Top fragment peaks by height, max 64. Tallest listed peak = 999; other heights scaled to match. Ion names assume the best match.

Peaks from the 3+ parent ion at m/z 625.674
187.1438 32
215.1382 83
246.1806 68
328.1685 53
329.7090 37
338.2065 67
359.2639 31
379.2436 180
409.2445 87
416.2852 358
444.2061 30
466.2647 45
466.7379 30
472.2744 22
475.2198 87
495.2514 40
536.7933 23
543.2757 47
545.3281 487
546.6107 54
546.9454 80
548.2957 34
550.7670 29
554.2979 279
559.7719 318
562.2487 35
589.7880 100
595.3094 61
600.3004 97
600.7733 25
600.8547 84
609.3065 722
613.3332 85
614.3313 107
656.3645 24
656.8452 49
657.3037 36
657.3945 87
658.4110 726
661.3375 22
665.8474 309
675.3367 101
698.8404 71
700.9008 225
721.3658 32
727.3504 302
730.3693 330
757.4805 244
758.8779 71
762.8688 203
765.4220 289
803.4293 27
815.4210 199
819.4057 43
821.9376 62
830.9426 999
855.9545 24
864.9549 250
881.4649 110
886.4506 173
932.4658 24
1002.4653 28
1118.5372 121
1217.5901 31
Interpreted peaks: 246.1806 -> y2, 359.2639 -> y3, 416.2852 -> y4, 545.3281 -> y5, 658.4110 -> y6, 329.7090 -> y6 2+, 757.4805 -> y7, 379.2436 -> y7 2+, 472.2744 -> y9 2+, 536.7933 -> y10 2+, 700.9008 -> y13 2+, 765.4220 -> y14 2+, 830.9426 -> y15 2+, 554.2979 -> y15 3+, 881.4649 -> y16 2+, 215.1382 -> b2, 475.2198 -> b4, 562.2487 -> b5, 675.3367 -> b6, 803.4293 -> b7, 932.4658 -> b8, 466.7379 -> b8 2+, 495.2514 -> b9 2+, 1118.5372 -> b10, 559.7719 -> b10 2+, 609.3065 -> b11 2+, 665.8474 -> b12 2+, 730.3693 -> b13 2+, 758.8779 -> b14 2+, 815.4210 -> b15 2+, 864.9549 -> b16 2+, 821.9376 -> y15-H2O 2+, 328.1685 -> b3-H2O, 550.7670 -> b10-H2O 2+, 600.3004 -> b11-H2O 2+, 656.8452 -> b12-H2O 2+, 721.3658 -> b13-H2O 2+, 855.9545 -> b16-H2O 2+, 187.1438 -> a2, 444.2061 -> internal-KEGE
First choice: LTMESLKEGEVLEGIVK (99%)
Mods: none
Chemical formula: C82H143N19O28S
Calculated mass: 1874.0071 Da
Matched intensity: 79%
Bond coverage: 16 of 16

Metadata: Proteins were proteolysed with trypsin. Data were collected with CID fragmentation on LTQ Orbitrap Velos.